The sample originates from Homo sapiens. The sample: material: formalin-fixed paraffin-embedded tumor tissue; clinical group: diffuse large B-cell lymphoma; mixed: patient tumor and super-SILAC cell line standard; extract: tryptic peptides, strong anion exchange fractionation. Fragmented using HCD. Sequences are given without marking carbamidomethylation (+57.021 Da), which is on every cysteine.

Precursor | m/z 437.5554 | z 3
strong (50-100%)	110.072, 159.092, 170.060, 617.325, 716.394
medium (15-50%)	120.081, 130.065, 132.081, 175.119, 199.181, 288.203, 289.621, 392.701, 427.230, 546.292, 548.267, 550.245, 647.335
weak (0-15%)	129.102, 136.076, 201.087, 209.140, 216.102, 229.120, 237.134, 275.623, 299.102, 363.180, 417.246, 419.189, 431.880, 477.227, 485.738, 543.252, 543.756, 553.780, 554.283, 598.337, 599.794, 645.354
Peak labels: {"175.119": "y1 +R", "288.203": "y2 +L", "417.246": "y3 +Q[+0.9840]", "546.292": "y4 +E", "617.325": "y5 +A", "716.394": "y6 +V", "427.230": "y7++ +H", "553.780": "y10-H2O++", "431.880": "precursor-NH3+++", "201.087": "int(EA)", "209.140": "int(HV-CO)", "237.134": "int(HV)", "110.072": "imm(H)", "159.092": "imm(W)", "554.283": "y10-H2O++ isotope"}
Proposed peptides:
* WEAAHVAEQ[+0.9840]LR: 99%
Monoisotopic mass: 1309.6415 Da
Precursor error: +2.2 ppm